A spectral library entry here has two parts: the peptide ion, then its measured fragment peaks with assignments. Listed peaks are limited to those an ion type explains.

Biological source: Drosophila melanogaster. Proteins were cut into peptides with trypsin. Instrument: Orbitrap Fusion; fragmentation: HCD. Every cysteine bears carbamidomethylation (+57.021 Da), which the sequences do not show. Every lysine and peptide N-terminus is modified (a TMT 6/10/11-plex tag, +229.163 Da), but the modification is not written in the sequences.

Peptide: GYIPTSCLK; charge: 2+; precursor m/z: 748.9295
[136.076,11] = imm. Y
[230.169,62] = cleaved tag
[287.191,17] = b1
[376.275,38] = y1
[422.260,37] = a2
[450.255,100] = b2
[489.360,19] = y2
[535.344,35] = a3
[563.339,44] = b3
[649.392,11] = y3
[736.424,22] = y4
[837.470,14] = y5
[848.472,11] = b6
[934.521,89] = y6
Est. probability: 0.99

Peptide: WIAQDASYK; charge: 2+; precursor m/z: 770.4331
[136.075,6] = imm. Y
[159.092,5] = imm. W
[230.170,100] = cleaved tag
[376.276,19] = y1
[388.255,12] = a1
[416.250,47] = b1
[501.343,40] = a2
[529.336,66] = b2
[539.339,9] = y2
[600.370,9] = b3
[626.371,13] = y3
[697.410,17] = y4
[812.436,6] = y5
[843.457,24] = b5
[940.493,8] = y6
[1001.524,6] = b7
[1011.531,15] = y7
[1124.616,8] = y8
Est. probability: 0.99

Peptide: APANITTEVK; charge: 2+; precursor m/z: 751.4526
[141.102,6] = int(PA-CO)
[169.097,5] = int(PA)
[230.170,100] = cleaved tag
[273.212,48] = a1
[283.140,34] = int(PAN)
[301.207,59] = b1
[376.275,41] = y1
[396.224,8] = int(PANI)
[398.259,5] = b2
[441.302,8] = a3
[469.298,7] = b3
[475.344,27] = y2
[497.271,4] = int(PANIT)
[555.346,7] = a4
[583.340,26] = b4
[604.386,14] = y3
[668.429,10] = a5
[696.425,10] = b5
[705.435,20] = y4
[742.941,8] = p-NH3(2+)
[788.471,4] = y5-H2O
[797.472,10] = b6
[806.482,34] = y5
[880.508,3] = b7-H2O
[898.517,4] = b7
[919.565,10] = y6
[999.563,5] = a8
[1009.551,2] = b8-H2O
[1027.560,13] = b8
[1033.611,10] = y7
[1098.632,3] = a9
[1104.643,5] = y8
[1126.629,7] = b9
[1183.691,3] = y9-H2O
[1184.673,3] = y9-NH3
[1201.698,44] = y9
Est. probability: 0.99

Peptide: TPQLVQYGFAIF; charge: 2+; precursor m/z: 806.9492
[120.081,96] = imm. F
[136.076,61] = imm. Y
[157.133,17] = int(AI-CO)
[166.086,8] = y1
[177.102,9] = int(GF-CO)
[185.128,6] = int(AI)
[205.097,10] = int(GF)
[219.112,5] = int(FA)
[221.092,11] = int(YG)
[226.118,9] = int(PQ)
[228.134,13] = int(VQ)
[230.170,52] = cleaved tag
[264.134,6] = int(QY-CO)
[276.134,9] = int(GFA)
[279.170,14] = y2
[292.129,12] = int(QY)
[303.222,7] = a1
[331.217,26] = b1
[339.202,8] = int(PQL)
[349.150,17] = int(QYG)
[368.160,8] = int(YGF)
[438.271,5] = int(PQLV)
[528.334,5] = a3
[556.329,56] = b3
[641.418,15] = a4
[669.413,100] = b4
[740.487,9] = a5
[768.481,75] = b5
[868.544,6] = a6
[869.546,6] = a6 iso1
[896.540,46] = b6
[897.542,50] = b6 iso1
[1059.606,5] = b7
[1116.624,16] = b8
Est. probability: 0.99